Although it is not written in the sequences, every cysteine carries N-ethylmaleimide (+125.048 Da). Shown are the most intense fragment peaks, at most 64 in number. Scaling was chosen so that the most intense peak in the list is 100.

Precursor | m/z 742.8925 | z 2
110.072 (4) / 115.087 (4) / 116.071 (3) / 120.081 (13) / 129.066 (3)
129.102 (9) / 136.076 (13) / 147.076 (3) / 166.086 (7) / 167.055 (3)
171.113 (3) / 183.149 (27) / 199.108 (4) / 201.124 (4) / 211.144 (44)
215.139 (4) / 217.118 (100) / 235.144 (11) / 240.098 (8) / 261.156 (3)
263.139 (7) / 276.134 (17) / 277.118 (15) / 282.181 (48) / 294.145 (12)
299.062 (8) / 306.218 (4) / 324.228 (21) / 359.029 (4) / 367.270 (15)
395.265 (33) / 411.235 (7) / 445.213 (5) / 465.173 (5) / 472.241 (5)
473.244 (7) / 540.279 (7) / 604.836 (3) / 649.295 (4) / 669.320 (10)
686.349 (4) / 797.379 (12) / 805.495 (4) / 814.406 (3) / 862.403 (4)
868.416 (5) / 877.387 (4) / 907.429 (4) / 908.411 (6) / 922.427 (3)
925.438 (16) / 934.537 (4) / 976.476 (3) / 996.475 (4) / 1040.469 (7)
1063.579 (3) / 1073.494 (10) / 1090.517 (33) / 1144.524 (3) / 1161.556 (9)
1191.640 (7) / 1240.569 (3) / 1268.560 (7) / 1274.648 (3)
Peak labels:
m/z 166.086: y1
m/z 294.145: y2
m/z 922.427: y6
m/z 1090.517: y8
m/z 1161.556: y9
m/z 1274.648: y10
m/z 686.349: y11^2+
m/z 211.144: b2
m/z 324.228: b3
m/z 395.265: b4
m/z 805.495: b7
m/z 934.537: b8
m/z 1063.579: b9
m/z 1191.640: b10
m/z 276.134: y2-H2O
m/z 277.118: y2-NH3
m/z 1073.494: y8-NH3
m/z 1144.524: y9-NH3
m/z 306.218: b3-H2O
m/z 183.149: a2
m/z 367.270: a4
m/z 282.181: internal PLA
m/z 411.235: internal PAK(+114.04)
m/z 540.279: internal PAK(+114.04)E
m/z 669.320: internal PAK(+114.04)EE
m/z 797.379: internal PAK(+114.04)EEQ
m/z 120.081: immonium F
Match: LPLAPAK(+114.04)EEQQF, 0.99
Formula: C67H105N17O21 | Precursor error: +2.3 ppm | Explained intensity: 56% | Cleavages seen: 10 of 11 | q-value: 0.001 | Organism: Caenorhabditis elegans | Specificity: one end was not made by the enzyme

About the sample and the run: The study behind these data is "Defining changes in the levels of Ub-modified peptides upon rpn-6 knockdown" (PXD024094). The sample analysed here came from Caenorhabditis elegans. Sample details: material: whole worms; genotype: wild type; time: day 5 of adulthood; extract: diGly (K-ε-GG) peptide enrichment; treatment: rpn-6 RNAi. Cleaved with trypsin. These are HCD spectra acquired on Q Exactive HF.